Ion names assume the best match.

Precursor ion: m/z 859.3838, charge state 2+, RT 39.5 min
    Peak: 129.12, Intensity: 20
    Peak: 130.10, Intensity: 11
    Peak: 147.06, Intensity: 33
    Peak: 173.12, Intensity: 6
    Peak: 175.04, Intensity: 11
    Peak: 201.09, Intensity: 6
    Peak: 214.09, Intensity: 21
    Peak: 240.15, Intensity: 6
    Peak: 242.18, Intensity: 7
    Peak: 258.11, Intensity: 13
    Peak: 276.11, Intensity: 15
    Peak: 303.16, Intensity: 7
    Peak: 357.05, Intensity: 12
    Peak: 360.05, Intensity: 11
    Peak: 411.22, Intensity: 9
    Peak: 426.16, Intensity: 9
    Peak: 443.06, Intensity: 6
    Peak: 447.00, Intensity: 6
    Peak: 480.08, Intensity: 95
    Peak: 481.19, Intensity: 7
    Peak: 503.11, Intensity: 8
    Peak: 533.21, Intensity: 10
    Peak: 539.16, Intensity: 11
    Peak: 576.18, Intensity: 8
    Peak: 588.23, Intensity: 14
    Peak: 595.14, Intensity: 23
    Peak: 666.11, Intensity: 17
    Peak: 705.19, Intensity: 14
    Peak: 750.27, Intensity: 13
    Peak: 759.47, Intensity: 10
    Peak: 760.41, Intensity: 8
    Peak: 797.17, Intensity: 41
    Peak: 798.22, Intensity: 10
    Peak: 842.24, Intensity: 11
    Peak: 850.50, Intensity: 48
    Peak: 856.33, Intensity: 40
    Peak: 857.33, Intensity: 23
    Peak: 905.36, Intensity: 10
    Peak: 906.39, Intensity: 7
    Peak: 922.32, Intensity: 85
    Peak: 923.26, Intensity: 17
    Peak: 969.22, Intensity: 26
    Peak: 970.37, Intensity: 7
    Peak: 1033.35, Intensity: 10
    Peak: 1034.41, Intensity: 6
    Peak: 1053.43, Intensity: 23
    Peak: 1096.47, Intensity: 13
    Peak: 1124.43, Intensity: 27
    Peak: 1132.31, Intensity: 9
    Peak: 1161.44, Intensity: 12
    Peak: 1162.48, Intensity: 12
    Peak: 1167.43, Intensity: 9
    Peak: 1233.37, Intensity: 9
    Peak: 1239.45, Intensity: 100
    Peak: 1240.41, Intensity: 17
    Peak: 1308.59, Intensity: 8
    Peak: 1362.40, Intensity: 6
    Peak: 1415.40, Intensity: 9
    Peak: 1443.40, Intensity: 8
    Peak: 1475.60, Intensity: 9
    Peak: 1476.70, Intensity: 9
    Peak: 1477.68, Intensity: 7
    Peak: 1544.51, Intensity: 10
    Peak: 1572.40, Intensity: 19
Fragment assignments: 147.06 [y1], 533.21 [y4], 759.47 [y6], 856.33 [y7], 969.22 [y8], 1415.40 [y12], 1544.51 [y13], 303.16 [b2], 129.12 [y1-H2O], 360.05 [y3-NH3], 1167.43 [b10-H2O or y10-H2O], 850.50 [p-H2O++], 857.33 [y7 M+1], 970.37 [y8 M+1]
Peptide call: [Acetyl]-MEDDTDLPPERETK - high, 95%
Mods: acetylation on the N-terminus
Formula: C70H112N18O30S
Calculated mass: 1716.7512 Da
Order not fixed by the main ion series: D3-D6, P9-E10, R11-T13

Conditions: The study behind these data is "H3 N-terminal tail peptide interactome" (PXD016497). Organism: Xenopus laevis. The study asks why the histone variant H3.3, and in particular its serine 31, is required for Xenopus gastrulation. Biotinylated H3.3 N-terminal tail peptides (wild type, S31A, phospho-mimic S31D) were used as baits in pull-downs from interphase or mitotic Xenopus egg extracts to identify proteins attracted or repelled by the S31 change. Sample details: material: egg extract; extract: biotinylated H3.3 N-terminal tail peptide pull-down, streptavidin beads. The proteins underwent trypsin digestion. For these measurements the instrument was Orbitrap Fusion and fragmentation was done by HCD. Expect fragment mass errors of up to 0.5 m/z.